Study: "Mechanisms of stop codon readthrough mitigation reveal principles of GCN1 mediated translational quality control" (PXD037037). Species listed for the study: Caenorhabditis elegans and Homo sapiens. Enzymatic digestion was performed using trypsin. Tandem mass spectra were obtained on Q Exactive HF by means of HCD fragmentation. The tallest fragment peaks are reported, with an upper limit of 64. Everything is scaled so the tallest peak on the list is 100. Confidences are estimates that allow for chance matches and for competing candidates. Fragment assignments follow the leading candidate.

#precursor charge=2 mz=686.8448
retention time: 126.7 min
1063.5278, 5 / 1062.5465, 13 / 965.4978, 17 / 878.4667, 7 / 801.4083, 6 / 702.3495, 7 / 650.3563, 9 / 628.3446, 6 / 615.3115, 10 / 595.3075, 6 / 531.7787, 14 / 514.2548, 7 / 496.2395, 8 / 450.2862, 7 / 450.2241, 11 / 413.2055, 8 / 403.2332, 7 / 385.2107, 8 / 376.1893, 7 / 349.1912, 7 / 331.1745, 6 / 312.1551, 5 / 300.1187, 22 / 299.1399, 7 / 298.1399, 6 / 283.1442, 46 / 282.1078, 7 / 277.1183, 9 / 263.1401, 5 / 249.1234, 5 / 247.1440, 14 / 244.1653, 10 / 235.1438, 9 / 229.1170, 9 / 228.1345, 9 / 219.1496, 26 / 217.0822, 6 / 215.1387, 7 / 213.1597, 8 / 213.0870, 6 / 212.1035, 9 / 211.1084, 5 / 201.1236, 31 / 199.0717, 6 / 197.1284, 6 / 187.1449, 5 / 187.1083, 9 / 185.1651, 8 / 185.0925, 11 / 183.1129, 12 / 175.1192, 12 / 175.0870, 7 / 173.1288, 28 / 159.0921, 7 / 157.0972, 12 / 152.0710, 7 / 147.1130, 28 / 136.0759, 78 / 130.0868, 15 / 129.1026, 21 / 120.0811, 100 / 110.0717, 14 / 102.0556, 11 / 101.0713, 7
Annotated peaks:
147.1130 → y1+
349.1912 → y2+
650.3563 → y5+
878.4667 → y7+
965.4978 → y8+
1062.5465 → y9+
531.7787 → y9++
129.1026 → y1-H2O+
130.0868 → y1-NH3+
283.1442 → a2+
157.0972 → int. PS-CO
173.1288 → int. TV-CO
183.1129 → int. TV-H2O
185.0925 → int. PS
187.1449 → int. IT-CO
197.1284 → int. IT-H2O
201.1236 → int. TV
215.1387 → int. IT
229.1170 → int. DI
282.1078 → int. PSD-H2O
300.1187 → int. PSD
413.2055 → int. PSDI
514.2548 → int. PSDIT
120.0811 → imm. F
136.0759 → imm. Y
159.0921 → imm. W
Ranking:
1. FYPSDITVTW[+15.9949]K (90%)
PTMs: oxidation on W10
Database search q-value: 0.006
Residues whose order the peaks leave open: F1-Y2, D5-I6, T7-T9